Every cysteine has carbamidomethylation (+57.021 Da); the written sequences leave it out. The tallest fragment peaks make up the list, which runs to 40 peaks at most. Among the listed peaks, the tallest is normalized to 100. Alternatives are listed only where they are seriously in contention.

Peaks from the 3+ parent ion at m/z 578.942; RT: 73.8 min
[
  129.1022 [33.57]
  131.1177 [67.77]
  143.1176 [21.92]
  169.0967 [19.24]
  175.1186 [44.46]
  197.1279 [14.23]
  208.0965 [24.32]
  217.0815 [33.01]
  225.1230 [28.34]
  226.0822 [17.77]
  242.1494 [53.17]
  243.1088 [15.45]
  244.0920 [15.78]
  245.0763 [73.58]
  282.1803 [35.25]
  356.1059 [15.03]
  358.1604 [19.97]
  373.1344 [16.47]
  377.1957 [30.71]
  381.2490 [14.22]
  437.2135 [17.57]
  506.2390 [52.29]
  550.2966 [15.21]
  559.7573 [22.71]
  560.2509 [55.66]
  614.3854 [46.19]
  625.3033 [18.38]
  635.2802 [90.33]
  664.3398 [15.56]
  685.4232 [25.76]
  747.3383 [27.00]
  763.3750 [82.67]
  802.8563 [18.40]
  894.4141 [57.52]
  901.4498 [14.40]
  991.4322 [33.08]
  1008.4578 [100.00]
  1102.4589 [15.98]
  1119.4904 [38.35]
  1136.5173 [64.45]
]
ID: LQDEIQNMKEEMAR (confident)
Theoretical neutral mass: 1733.8077 Da | Matched intensity: 71% | Bond coverage: 10 of 13 | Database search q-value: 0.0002 | From protein: Vimentin (VIM, P08670) | Organism: Homo sapiens | Neutral mass: 1733.804 Da | Residues the ladder does not order: L1-Q2, D3-E4, M12-A13
Fragment assignments:
175.1186: y1
217.0815: int(DE-CO)
225.1230: b2-NH3
242.1494: b2
243.1088: int(QN)
244.0920: int(QD)
245.0763: int(DE)
358.1604: int(DEI)
373.1344: int(QDE)
377.1957: y3
506.2390: y4
559.7573: y9-H2O++
560.2509: y9-NH3++
625.3033: y10++
635.2802: y5
747.3383: y12++
763.3750: y6
802.8563: y13-NH3++
894.4141: y7
991.4322: y8-NH3
1008.4578: y8
1119.4904: y9-NH3
1136.5173: y9

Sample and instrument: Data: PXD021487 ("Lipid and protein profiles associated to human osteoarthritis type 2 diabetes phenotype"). The sample is from Homo sapiens. Cartilage proteins digested with trypsin; peptides trapped and separated on a PepMap C18 nano column (180 min acetonitrile gradient), Q Exactive positive mode DDA top-10; label-free quantification in Proteome Discoverer 2.2. The sample: material: cartilage tissue; clinical group: osteoarthritis; extract: tryptic peptide digest. Cleavage enzyme: trypsin. Setup: Q Exactive, HCD.